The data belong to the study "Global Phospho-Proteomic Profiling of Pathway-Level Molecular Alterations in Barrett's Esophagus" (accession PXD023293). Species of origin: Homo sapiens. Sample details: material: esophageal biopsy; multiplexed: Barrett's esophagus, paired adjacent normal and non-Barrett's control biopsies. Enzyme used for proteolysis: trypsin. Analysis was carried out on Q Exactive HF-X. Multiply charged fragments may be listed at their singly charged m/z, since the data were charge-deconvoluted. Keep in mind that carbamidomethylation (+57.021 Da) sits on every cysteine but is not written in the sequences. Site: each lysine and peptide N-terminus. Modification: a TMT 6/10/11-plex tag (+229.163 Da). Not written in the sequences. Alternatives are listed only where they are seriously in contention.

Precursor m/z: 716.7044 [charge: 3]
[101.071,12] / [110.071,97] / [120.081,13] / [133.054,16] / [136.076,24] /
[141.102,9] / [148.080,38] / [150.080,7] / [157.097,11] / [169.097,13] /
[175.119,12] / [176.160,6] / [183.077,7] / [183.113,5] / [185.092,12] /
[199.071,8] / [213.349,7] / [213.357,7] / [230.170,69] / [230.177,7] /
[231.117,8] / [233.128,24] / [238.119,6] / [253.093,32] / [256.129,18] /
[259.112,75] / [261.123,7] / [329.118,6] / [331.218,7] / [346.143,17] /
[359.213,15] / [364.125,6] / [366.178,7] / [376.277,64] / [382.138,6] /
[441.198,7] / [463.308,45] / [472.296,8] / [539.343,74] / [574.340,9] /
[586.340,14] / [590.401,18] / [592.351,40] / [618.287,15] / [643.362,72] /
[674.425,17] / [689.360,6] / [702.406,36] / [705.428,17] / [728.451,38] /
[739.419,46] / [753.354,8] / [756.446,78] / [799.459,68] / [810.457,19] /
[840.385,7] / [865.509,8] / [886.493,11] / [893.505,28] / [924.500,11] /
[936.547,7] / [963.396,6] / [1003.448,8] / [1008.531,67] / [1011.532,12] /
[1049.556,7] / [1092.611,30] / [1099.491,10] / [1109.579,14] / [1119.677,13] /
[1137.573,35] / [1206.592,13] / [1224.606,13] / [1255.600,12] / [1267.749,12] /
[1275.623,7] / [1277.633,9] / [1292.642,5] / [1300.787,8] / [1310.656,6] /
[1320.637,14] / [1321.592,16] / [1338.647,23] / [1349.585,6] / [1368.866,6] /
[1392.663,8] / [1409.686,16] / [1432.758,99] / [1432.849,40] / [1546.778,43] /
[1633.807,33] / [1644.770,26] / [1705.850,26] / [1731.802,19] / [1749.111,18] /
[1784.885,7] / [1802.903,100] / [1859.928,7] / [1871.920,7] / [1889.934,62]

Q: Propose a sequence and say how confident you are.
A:
1. EINGIHDESNAFESK [0.99]

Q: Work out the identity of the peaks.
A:
376.277: y1
463.308: y2
592.351: y3
739.419: y4
810.457: y5
924.500: y6
1011.532: y7
1255.600: y9
1392.663: y10
359.213: b1
472.296: b2
586.340: b3
643.362: b4
756.446: b5
893.505: b6
1008.531: b7
1137.573: b8
1224.606: b9
1338.647: b10
1409.686: b11
574.340: y3-H2O
1206.592: b9-H2O
1320.637: b10-H2O
331.218: a1
728.451: a5
865.509: a6
1109.579: a8
1310.656: a10
364.125: int HDE-H2O
366.178: int IHD
382.138: int HDE
110.071: immonium H
120.081: immonium F
230.170: intact tag

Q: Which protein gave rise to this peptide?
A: LIM domain only protein 7 (LMO7, Q8WWI1), residues 1169 to 1183.

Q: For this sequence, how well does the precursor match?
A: Theoretical m/z = 716.7040, thus error = +0.6 ppm.

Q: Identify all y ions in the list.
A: y1, y2, y3, y4, y5, y6, y7, y9 and y10.